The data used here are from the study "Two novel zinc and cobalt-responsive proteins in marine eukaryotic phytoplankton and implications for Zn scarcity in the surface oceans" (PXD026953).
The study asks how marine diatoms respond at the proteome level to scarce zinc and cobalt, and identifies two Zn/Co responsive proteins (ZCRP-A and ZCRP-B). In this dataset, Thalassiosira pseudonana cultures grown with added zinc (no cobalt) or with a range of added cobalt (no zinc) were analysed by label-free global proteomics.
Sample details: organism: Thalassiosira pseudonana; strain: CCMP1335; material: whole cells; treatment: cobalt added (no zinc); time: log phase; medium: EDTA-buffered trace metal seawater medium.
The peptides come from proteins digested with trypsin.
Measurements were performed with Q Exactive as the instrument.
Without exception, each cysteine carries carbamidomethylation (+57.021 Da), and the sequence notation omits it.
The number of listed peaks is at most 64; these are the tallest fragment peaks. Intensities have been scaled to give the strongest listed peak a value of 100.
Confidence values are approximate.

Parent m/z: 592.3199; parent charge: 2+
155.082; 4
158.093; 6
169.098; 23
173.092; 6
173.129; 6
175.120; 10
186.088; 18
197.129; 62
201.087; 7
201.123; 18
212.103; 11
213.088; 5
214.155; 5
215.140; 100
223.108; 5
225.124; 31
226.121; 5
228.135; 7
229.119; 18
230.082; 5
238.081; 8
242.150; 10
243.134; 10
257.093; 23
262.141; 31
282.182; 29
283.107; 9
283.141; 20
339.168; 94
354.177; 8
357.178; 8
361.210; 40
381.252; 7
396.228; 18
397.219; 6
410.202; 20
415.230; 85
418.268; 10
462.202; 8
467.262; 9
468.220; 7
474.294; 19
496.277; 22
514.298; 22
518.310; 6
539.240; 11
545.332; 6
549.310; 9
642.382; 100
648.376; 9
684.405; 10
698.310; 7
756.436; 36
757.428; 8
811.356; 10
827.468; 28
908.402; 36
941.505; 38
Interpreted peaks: 262.141 [y2], 361.210 [y3], 474.294 [y4], 545.332 [y5], 642.382 [y6], 756.436 [y7], 827.468 [y8], 941.505 [y9], 243.134 [b2], 357.178 [b3], 225.124 [b2-18], 339.168 [b3-18], 410.202 [b4-18], 215.140 [a2], 158.093 [internal NA-28], 169.098 [internal PA], 186.088 [internal NA], 212.103 [internal NP], 228.135 [internal LN], 282.182 [internal PAI], 283.141 [internal ANP], 354.177 [internal ANPA], 381.252 [internal PAIV], 396.228 [internal NPAI], 496.277 [internal PAIVD]
Proposed peptide: ELNANPAIVDK
ID confidence: 99%
Calculated monoisotopic mass: 1182.6245 Da
Precursor error: +0.7 ppm
Matched intensity: 61%
Bond coverage: 8 of 10
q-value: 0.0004
Protein: Uncharacterized protein (THAPSDRAFT_21710, B8BXJ7)
Precursor neutral mass: 1182.625 Da
Order taken from the database: E1-L2, D10-K11